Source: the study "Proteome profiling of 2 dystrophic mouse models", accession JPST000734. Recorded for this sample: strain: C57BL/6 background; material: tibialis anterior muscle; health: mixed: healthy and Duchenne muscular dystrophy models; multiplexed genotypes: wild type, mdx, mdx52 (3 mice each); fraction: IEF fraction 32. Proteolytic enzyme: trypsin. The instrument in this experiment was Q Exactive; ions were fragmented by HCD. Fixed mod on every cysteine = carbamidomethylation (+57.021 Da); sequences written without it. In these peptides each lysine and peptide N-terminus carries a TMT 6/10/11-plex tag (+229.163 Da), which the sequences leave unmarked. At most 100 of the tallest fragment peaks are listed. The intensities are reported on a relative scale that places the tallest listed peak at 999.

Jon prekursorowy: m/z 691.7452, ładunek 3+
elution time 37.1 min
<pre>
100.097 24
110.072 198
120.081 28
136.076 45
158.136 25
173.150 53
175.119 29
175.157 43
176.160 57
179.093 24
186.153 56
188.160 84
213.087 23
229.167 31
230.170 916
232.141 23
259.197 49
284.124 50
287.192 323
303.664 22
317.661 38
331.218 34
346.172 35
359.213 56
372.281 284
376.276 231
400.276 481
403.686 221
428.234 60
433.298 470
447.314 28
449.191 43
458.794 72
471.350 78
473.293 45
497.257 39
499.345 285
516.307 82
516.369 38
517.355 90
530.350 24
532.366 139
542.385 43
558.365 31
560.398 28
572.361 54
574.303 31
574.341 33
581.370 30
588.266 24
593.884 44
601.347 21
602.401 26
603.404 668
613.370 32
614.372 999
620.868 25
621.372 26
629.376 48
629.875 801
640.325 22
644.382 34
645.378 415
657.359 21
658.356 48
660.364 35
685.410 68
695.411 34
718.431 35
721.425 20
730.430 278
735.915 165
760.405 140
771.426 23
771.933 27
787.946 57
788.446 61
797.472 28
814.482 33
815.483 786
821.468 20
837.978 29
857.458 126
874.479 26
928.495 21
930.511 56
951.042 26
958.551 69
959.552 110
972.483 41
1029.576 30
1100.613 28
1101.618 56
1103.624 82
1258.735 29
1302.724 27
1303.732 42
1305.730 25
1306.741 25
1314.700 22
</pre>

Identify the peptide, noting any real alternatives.
1. GIVN[+0.9840]ATKDPDAVGK (confidence 99%)

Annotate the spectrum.
213.087: internal DP
230.170: intact tag
259.197: a1
284.124: internal PDA
287.192: b1
372.281: a2
376.276: y1
400.276: b2
433.298: y2
471.350: a3
473.293: internal KD
499.345: b3
530.350: internal ATK
532.366: y3
572.361: b7^2+
574.341: internal TKD
603.404: y4
614.372: b4
620.868: b8-H2O^2+
621.372: b8-H2O^2+ isotope
629.875: b8^2+
644.382: y8^2+
645.378: internal N[+0.9840]ATK
685.410: b5
718.431: y5
721.425: y10-H2O^2+
730.430: y10^2+
735.915: b10^2+
771.426: b11^2+
771.933: b11^2+ isotope
787.946: y11^2+
788.446: y11^2+ isotope
797.472: y6-H2O
815.483: y6
930.511: y7
1258.735: b8